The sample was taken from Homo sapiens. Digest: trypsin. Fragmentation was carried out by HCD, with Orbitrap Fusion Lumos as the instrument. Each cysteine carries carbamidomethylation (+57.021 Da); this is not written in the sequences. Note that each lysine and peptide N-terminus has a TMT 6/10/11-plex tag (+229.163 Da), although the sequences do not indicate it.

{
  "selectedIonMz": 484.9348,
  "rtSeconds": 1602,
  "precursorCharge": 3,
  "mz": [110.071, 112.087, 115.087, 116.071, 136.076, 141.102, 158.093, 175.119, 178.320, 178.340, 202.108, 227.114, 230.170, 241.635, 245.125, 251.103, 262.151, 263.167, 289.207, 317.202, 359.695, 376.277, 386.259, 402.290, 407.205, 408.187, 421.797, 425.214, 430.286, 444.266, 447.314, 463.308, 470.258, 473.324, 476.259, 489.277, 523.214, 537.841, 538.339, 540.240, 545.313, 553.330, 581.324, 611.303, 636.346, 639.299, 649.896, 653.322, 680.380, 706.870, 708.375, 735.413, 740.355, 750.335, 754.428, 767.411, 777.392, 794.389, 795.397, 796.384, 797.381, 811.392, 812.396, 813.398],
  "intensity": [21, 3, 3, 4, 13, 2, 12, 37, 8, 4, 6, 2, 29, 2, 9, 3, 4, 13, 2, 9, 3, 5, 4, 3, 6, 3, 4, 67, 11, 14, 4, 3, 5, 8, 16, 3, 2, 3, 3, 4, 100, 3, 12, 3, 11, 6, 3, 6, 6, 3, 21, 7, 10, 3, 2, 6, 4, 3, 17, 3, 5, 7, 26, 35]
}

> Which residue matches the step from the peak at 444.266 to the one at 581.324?
The two peaks differ by 137.058; this matches histidine (H), residue mass 137.059.

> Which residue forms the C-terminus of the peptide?
R, arginine.

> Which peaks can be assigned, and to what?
{"y1": 175.12, "y4": 489.28, "y5": 636.35, "y6": 735.41, "b2": 444.27, "b3": 581.32, "b4^2": 359.70, "y1-17": 158.09, "a3": 553.33, "imm(H)": 110.07, "imm(R-17)": 112.09, "whole tag": 230.17}

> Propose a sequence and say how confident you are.
VDHHVFISNR
ID confidence: 98%
Other contenders: none in contention

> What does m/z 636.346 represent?
The peak at m/z 636.346 comes from y5, that is, the last 5 residues (FISNR), charge 1+.